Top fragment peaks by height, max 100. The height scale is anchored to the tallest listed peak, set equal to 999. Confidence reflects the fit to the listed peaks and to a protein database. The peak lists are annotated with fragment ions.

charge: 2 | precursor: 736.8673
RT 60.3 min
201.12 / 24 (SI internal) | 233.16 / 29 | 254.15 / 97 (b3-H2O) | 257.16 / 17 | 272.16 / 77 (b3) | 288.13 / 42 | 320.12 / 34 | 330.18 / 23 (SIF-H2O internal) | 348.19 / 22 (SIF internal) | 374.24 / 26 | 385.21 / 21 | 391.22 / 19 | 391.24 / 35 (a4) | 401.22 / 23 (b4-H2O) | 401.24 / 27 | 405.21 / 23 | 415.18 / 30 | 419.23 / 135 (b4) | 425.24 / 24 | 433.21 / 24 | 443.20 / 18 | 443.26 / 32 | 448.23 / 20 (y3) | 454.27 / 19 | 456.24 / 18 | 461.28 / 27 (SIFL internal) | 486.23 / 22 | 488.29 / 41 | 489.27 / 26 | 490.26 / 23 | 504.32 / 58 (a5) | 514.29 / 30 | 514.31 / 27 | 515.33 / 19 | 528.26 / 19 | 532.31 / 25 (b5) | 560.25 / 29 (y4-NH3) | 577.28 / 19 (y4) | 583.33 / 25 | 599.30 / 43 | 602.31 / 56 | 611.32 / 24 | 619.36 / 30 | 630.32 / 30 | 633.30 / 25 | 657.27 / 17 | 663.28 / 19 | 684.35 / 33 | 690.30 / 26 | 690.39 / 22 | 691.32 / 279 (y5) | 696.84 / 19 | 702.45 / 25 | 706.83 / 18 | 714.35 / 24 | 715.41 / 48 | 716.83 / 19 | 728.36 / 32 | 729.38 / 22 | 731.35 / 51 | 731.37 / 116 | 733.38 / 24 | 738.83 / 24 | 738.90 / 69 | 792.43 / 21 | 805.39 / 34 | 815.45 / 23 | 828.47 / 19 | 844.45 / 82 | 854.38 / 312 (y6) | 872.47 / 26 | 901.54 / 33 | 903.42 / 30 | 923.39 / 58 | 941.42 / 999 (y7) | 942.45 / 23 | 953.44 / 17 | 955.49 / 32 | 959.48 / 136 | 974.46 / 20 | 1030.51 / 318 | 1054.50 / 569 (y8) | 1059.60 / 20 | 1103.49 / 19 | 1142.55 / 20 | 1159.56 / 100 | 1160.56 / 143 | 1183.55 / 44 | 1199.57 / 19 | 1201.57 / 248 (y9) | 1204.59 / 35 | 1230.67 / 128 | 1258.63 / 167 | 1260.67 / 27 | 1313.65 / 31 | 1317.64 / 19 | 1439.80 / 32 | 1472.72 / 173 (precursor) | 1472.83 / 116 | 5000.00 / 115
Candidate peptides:
* ASIFLSYNEC[Carbamidomethyl]LR (tentative)
* ASIFLSYNEC[Carbamidomethyl]IR (tentative)

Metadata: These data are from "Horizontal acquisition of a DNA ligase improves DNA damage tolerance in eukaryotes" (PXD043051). Sample from Adineta vaga. The sample: material: whole animal soluble protein extract. Protein cleavage by trypsin. Acquisition instrument: timsTOF Pro.